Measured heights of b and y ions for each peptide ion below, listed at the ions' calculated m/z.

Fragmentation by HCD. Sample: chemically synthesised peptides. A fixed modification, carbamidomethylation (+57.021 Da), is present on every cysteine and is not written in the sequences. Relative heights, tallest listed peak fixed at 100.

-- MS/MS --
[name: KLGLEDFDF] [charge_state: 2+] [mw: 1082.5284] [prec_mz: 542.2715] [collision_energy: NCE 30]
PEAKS
{166.086, 100} y1
{918.457, 93} b8
{281.113, 36} y2
{656.361, 33} b6
{803.430, 29} b7
{541.334, 13} b5
{412.292, 8} b4
{242.186, 5} b2
{299.208, 2} b3
{428.182, 2} y3
{328.684, 1} b6^2+
{459.732, 1} b8^2+

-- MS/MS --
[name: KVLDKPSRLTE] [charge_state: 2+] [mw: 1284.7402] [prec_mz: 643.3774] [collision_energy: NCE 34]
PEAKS
{702.378, 100} y6
{148.060, 57} y1
{830.473, 57} y7
{1058.584, 44} y9
{249.108, 31} y2
{945.500, 30} y8
{456.282, 24} b4
{529.796, 24} y9^2+
{579.330, 19} y10^2+
{228.171, 15} b2
{341.255, 11} b3
{415.740, 11} y7^2+
{1157.652, 11} y10
{584.377, 9} b5
{605.325, 6} y5
{473.254, 4} y8^2+
{569.851, 4} b10^2+
{462.785, 2} b8^2+
{518.293, 2} y4

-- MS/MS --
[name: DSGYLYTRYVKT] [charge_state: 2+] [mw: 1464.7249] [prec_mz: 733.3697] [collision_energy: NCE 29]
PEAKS
{930.504, 100} y7
{1218.579, 83} b10
{1043.588, 75} y8
{248.160, 72} y2
{423.151, 58} b4
{767.441, 39} y6
{260.088, 38} b3
{1119.510, 26} b9
{536.235, 24} b5
{632.340, 19} y10^2+
{675.856, 19} y11^2+
{956.447, 16} b8
{203.066, 15} b2
{478.727, 12} b8^2+
{666.393, 12} y5
{522.298, 11} y8^2+
{1263.673, 11} y10
{603.830, 10} y9^2+
{1206.652, 8} y9
{347.229, 7} y3
{510.292, 5} y4
{560.259, 5} b9^2+
{699.298, 4} b6
{120.066, 3} y1
{673.841, 3} b11^2+
{465.756, 2} y7^2+
{609.793, 2} b10^2+
{1346.674, 2} b11